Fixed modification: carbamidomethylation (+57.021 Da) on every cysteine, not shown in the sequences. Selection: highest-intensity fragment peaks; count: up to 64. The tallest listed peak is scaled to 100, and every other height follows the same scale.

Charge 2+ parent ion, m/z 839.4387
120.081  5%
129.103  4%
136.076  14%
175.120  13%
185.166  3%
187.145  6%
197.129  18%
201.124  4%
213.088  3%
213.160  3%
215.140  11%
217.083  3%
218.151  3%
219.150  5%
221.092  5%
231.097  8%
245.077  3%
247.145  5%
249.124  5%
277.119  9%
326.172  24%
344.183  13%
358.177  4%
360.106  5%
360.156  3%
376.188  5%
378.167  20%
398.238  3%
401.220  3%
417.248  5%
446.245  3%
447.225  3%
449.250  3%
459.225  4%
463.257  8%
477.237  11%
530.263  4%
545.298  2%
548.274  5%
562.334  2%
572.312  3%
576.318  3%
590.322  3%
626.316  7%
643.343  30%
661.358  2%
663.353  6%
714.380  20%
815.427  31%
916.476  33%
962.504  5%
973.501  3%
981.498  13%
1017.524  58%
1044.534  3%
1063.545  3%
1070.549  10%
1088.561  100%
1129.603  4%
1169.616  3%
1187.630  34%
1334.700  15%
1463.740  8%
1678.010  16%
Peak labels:
mz,ion
175.120,y1
417.248,y3
643.343,y5
714.380,y6
815.427,y7
916.476,y8
1017.524,y9
1088.561,y10
1187.630,y11
1334.700,y12
1463.740,y13
215.140,b2
344.183,b3
590.322,b5
661.358,b6
626.316,y5-NH3
1070.549,y10-H2O
1169.616,y11-H2O
197.129,b2-H2O
326.172,b3-H2O
572.312,b5-H2O
187.145,a2
213.088,int TE-H2O
219.150,int FV-CO
231.097,int TE
247.145,int FV
249.124,int EF-CO
277.119,int EF
358.177,int EFV-H2O
360.156,int TEF-H2O
376.188,int EFV
378.167,int TEF
447.225,int EFVA
477.237,int TEFV
120.081,immonium F
Candidate: ITEFVATTTAPELER
Conf.: very high
Modifications: none | Calculated monoisotopic mass: 1676.8621 Da | Precursor mass error: +0.4 ppm | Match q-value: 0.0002 | Neutral mass: 1676.863 Da | Residues the ladder does not order: I1-T2, P11-E12, L13-E14

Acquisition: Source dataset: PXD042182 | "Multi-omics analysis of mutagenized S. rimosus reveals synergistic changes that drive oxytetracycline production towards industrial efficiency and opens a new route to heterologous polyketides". This sample is of Streptomyces rimosus subsp. rimosus origin. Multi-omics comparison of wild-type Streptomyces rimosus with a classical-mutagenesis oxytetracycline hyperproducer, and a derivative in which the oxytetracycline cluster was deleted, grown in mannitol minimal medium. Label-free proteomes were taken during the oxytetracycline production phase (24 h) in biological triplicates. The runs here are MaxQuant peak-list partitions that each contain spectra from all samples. The peptides result from digestion with trypsin. Spectrometer: Q Exactive HF. Fragments with a clear isotope pattern were recalculated as singly charged ions.